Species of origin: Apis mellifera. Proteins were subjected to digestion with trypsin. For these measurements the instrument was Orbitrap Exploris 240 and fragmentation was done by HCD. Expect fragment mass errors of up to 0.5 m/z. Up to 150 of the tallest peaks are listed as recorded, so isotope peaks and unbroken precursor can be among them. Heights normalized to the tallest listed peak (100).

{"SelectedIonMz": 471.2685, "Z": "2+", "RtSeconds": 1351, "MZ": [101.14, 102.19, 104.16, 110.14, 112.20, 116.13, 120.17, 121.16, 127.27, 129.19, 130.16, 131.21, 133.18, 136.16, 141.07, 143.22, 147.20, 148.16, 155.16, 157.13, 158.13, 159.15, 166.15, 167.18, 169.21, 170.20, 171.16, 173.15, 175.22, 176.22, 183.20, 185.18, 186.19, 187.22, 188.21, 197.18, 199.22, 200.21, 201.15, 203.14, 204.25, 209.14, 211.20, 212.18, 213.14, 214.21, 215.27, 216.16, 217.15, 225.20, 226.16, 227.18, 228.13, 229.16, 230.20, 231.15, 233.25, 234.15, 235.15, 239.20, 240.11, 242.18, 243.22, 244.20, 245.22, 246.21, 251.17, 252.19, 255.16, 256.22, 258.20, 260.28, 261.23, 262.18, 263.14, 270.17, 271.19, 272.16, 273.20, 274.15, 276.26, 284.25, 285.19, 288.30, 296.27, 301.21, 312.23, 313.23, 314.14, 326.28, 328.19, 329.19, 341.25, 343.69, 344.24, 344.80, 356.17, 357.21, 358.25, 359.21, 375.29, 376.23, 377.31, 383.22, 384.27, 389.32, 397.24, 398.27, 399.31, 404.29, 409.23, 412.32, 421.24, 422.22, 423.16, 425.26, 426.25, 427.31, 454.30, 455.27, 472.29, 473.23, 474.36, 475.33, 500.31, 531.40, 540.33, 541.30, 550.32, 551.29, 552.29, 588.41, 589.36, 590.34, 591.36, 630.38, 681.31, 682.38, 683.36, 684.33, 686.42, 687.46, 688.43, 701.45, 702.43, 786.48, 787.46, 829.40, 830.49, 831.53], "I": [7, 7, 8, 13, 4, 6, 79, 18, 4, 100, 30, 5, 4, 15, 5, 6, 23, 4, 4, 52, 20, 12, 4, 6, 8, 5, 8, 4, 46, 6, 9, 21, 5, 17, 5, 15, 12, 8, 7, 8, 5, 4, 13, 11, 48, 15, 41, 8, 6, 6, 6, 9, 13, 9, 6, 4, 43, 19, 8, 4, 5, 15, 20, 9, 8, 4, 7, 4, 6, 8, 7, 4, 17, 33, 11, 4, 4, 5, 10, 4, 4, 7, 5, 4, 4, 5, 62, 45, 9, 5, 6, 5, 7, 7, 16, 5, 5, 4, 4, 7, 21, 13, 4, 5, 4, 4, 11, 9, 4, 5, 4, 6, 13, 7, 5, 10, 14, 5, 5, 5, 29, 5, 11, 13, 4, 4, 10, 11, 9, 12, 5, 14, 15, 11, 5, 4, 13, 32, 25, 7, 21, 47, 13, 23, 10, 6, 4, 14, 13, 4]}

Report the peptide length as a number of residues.
9 residues.

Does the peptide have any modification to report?
Modifications to report: none.

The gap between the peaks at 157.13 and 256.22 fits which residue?
Difference 99.09, in line with valine (V) (residue mass 99.07).

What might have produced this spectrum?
{"GVVPDVIDK": "99%"}

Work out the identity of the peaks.
129.19 [a2], 147.20 [y1], 157.13 [b2], 228.13 [a3], 256.22 [b3], 262.18 [y2], 375.29 [y3], 474.36 [y4], 589.36 [y5], 686.42 [y6]

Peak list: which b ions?
b2 and b3.